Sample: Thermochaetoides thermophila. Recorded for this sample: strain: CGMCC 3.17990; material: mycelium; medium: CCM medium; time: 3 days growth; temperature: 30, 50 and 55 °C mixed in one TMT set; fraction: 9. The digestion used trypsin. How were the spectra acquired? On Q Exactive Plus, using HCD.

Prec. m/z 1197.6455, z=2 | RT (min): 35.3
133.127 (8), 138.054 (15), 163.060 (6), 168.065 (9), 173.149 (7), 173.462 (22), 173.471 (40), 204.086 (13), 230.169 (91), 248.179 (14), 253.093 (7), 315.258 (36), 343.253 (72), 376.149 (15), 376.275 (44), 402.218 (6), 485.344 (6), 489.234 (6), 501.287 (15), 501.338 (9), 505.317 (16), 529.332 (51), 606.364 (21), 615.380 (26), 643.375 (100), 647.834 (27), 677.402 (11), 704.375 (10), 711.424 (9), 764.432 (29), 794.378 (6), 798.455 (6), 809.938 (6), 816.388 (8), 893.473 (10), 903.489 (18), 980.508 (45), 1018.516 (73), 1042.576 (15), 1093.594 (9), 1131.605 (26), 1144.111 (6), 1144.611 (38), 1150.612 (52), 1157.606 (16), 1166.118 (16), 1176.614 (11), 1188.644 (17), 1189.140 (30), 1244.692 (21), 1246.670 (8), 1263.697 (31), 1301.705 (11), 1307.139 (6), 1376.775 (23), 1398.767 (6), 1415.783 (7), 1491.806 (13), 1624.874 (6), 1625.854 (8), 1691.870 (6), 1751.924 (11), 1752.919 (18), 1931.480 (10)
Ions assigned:
mz,ion
376.275,y1+
505.317,y2+
606.364,y3+
677.402,y4+
764.432,y5+
893.473,y6+
980.508,y7+
1093.594,y8+
1150.612,y9+
1263.697,y10+
1376.775,y11+
1491.806,y12+
1751.924,y14+
343.253,b1+
529.332,b2+
643.375,b3+
903.489,b5+
1018.516,b6+
1131.605,b7+
1244.692,b8+
1301.705,b9+
1246.670,y10-NH3+
315.258,a1+
501.338,a2+
615.380,a3+
1188.644,prec-H2O++
1189.140,prec-NH3++
376.149,internal-PYD
489.234,internal-PYDI
230.169,intact tag
1752.919,y14+ iso1
Sequence: (+229.16)-IWNPYDILGLSESATEK(+229.16) - 99%
PTMs: a TMT 6/10/11-plex tag on the N-terminus and a TMT 6/10/11-plex tag on K17
Molecular formula: C104[13C]8H174N22[15N]2O33
Calculated mass: 2393.2884 Da
Precursor error: -5.0 ppm
Bond coverage: 15 of 16